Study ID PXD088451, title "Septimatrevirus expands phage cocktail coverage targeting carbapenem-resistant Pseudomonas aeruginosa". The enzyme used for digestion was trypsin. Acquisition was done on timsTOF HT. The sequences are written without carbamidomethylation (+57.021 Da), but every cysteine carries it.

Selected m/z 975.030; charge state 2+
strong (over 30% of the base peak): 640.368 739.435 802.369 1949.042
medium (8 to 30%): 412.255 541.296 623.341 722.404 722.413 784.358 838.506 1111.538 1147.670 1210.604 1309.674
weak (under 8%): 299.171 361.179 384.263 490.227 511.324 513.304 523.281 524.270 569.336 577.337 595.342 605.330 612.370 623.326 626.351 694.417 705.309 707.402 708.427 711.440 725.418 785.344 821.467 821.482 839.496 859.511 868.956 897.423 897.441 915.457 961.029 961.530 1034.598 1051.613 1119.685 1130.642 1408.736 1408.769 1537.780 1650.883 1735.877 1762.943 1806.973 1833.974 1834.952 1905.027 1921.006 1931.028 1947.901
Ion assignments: 299.171 -> b3; 361.179 -> y3; 384.263 -> a4; 412.255 -> b4; 490.227 -> y4; 513.304 -> a5; 523.281 -> b5-18; 524.270 -> b5-17; 541.296 -> b5; 612.370 -> a6; 623.341 -> b6-17; 640.368 -> b6; 705.309 -> y6; 711.440 -> a7; 722.404 -> b7-17; 739.435 -> b7; 784.358 -> y7-18; 785.344 -> y7-17; 802.369 -> y7; 821.482 -> b8-17; 838.506 -> b8; 897.441 -> y8-18; 915.457 -> y8; 1034.598 -> b10; 1111.538 -> y10; 1130.642 -> b11-17; 1147.670 -> b11; 1210.604 -> y11; 1309.674 -> y12; 1408.736 -> y13; 1537.780 -> y14; 1650.883 -> y15; 1949.042 -> precursor
ID: ANILEVVVN[-17.0265]VIPNTEGER
Confidence: 0.70
Precursor neutral mass: 1948.045 Da